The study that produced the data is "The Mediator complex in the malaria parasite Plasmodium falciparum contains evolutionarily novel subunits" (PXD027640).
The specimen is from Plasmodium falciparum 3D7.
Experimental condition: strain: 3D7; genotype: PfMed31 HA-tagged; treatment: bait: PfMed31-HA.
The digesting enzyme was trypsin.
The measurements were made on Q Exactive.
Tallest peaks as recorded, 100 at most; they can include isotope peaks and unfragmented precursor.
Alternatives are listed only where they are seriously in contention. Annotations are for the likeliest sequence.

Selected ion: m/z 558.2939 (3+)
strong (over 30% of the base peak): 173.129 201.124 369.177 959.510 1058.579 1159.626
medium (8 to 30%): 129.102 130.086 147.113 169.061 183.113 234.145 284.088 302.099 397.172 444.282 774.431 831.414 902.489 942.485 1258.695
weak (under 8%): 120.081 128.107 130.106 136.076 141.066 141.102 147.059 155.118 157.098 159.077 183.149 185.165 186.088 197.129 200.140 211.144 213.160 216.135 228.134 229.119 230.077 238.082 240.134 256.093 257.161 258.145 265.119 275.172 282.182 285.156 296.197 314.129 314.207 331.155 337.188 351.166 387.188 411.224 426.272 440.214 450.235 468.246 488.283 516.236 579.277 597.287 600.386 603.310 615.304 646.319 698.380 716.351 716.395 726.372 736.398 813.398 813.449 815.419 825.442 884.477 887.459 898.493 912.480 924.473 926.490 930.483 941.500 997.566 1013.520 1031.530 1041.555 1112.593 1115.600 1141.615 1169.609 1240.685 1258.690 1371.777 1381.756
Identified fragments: y_1-H2O+ = 129.102, y_1-NH3+ = 130.086, y_1-H2O+ M+1 = 130.106, y_1+ = 147.113, int VG = 157.098, a_2+ = 159.077, b_2-H2O+ = 169.061, int VT-CO = 173.129, int VT-H2O = 183.113, int PL-CO = 183.149, int IV-CO = 185.165, int GQ = 186.088, int VT = 201.124, int PL = 211.144, int IV = 213.160, y_2-H2O+ = 216.135, int DI = 229.119, y_2+ = 234.145, int TVG-H2O = 240.134, int TVG = 258.145, b_3-H2O+ = 284.088, int VGQ = 285.156, int IVT-H2O = 296.197, b_3+ = 302.099, int IVT = 314.207, int C[Propionamide]R = 331.155, b_4-H2O+ = 397.172, y_4-H2O+ = 426.272, y_4+ = 444.282, int GQC[Propionamide]R = 516.236, b_6-H2O+ = 597.287, y_5+ = 600.386, b_6+ = 615.304, y_6+ = 774.431, y_7-H2O+ = 884.477, y_7+ = 902.489, y_8-H2O+ = 941.500, y_8-NH3+ = 942.485, y_8+ = 959.510, y_9-NH3+ = 1041.555, y_9+ = 1058.579, y_10-H2O+ = 1141.615, y_10+ = 1159.626, y_11-H2O+ = 1240.685, y_11+ = 1258.695, y_12+ = 1371.777
What it could be:
1) EGDIVTVGQC[Propionamide]RPLSK (prob. 90%)
Molecular formula: C70H121N21O24S
Share of listed intensity explained: 73%
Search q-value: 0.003
Protein: 40S ribosomal protein S11, putative (PF3D7_0317600, O77381)
Taxon: Plasmodium falciparum
Order not fixed by the main ion series: E1-D3, P12-L13